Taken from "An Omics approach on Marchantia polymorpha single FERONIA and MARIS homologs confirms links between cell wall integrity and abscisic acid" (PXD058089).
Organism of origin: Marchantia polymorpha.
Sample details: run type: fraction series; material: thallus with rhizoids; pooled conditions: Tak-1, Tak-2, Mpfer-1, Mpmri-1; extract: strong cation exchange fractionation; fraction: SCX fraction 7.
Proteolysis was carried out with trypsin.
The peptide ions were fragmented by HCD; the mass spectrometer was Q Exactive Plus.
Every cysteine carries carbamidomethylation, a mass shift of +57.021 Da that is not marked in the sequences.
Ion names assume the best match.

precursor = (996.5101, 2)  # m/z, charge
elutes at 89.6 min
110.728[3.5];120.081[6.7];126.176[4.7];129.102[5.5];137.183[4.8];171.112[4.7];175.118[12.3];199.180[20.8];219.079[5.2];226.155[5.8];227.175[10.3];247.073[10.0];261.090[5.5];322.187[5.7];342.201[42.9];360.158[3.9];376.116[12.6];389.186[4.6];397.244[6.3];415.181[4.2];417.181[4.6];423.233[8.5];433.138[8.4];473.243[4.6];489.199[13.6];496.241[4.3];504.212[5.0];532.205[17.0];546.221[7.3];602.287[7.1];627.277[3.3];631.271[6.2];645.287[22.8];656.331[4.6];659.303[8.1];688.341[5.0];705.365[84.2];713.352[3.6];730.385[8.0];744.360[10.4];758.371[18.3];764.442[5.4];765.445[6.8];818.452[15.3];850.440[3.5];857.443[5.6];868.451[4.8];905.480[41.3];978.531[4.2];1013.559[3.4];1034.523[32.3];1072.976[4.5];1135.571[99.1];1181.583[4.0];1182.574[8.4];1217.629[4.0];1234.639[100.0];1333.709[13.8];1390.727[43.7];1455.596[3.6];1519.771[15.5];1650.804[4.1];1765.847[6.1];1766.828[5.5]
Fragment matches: 175.118 [y1 +R] | 322.187 [y2 +F] | 423.233 [y3 +T] | 705.365 [y6 +PNA] | 818.452 [y7 +L] | 905.480 [y8 +S] | 1034.523 [y9 +E] | 1135.571 [y10 +T] | 1234.639 [y11 +V] | 1333.709 [y12 +V] | 1390.727 [y13 +G] | 1519.771 [y14 +E] | 1650.804 [y15 +M] | 1765.847 [y16 +D] | 227.175 [b2 +LI] | 342.201 [b3 +D] | 473.243 [b4 +M] | 602.287 [b5 +E] | 659.303 [b6 +G] | 758.371 [b7 +V] | 857.443 [b8 +V] | 688.341 [y6-NH3] | 199.180 [a2] | 219.079 [internal DM-CO] | 247.073 [internal DM] | 261.090 [internal ME] | 360.158 [internal IDM] | 376.116 [internal DME] | 417.181 [internal MEGV] | 433.138 [internal DMEG] | 489.199 [internal IDME] | 120.081 [immonium F]
Match: LIDMEGVVTESLPNATFR [firm, 99%]
Modifications: none; Calculated monoisotopic mass: 1991.0034 Da; Precursor error: +1.1 ppm; Intensity explained: 78%; Organism: Marchantia polymorpha